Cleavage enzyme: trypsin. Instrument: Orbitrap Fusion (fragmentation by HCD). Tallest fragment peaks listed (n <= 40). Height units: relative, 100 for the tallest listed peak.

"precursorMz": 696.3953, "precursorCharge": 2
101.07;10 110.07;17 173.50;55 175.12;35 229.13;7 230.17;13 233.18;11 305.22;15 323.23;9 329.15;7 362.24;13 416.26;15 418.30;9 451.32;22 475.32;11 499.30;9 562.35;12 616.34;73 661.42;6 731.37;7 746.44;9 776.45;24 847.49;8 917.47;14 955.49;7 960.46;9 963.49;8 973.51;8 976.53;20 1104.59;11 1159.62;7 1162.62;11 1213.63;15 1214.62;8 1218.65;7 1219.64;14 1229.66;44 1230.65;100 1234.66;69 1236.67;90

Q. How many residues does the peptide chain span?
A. The peptide has 10 residues.

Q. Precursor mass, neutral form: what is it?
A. 1390.776 Da, the result of (m/z minus 1.00728) times 2.

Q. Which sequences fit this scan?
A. (+304.21)-GISVDAEQIR (near certain, 99%)

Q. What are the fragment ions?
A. 175.12 -> y1 | 416.26 -> y3 | 616.34 -> y5 | 731.37 -> y6 | 917.47 -> y8 | 362.24 -> b1 | 475.32 -> b2 | 562.35 -> b3 | 661.42 -> b4 | 776.45 -> b5 | 847.49 -> b6 | 976.53 -> b7 | 1104.59 -> b8 | 329.15 -> internal-AEQ | 101.07 -> imm Q | 305.22 -> intact tag

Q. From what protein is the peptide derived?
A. HEAT repeat-containing protein 1 (Heatr1, G3X9B1), residues 1153 to 1162.

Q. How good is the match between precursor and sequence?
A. The calculated m/z is 696.3943, so the error is +1.4 ppm.